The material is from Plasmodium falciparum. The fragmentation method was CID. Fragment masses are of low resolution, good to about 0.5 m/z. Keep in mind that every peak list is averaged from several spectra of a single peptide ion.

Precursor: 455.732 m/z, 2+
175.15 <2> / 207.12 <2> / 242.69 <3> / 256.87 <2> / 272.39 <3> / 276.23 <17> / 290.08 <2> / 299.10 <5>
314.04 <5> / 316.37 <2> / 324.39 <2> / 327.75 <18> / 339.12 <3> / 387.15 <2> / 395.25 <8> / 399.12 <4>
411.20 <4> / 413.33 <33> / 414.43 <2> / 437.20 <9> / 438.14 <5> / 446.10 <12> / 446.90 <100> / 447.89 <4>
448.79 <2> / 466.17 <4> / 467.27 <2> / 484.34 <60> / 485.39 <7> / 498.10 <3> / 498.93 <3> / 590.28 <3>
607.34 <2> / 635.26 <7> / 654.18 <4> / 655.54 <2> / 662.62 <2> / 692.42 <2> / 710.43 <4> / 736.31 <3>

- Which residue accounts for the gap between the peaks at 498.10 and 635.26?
  Observed 137.16, residue mass 137.06, matched to histidine (H).

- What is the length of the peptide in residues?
  Residues: 8.

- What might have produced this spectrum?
  * C(pyrocam)LGLAHTR	confident, 99%

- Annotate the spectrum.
  446.90 parent-H2O²⁺, 484.34 y4, 413.33 y3, 327.75 y6²⁺, 276.23 y2, 395.25 y3-H2O, 485.39 y4 iso1, 635.26 b6, 314.04 b3, 466.17 y4-H2O, 242.69 y4²⁺, 498.10 b5, 736.31 b7, 414.43 y3 iso1, 175.15 y1

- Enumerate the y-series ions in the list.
  y1, y2, y3, y4 and y6.

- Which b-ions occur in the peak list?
  b3, b5, b6 and b7.

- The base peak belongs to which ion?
  The peak at m/z 446.90 is parent-H2O²⁺: the whole peptide after loss of water.

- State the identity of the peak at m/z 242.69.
  The ion y4²⁺ accounts for m/z 242.69: the last 4 residues (AHTR), charge 2+.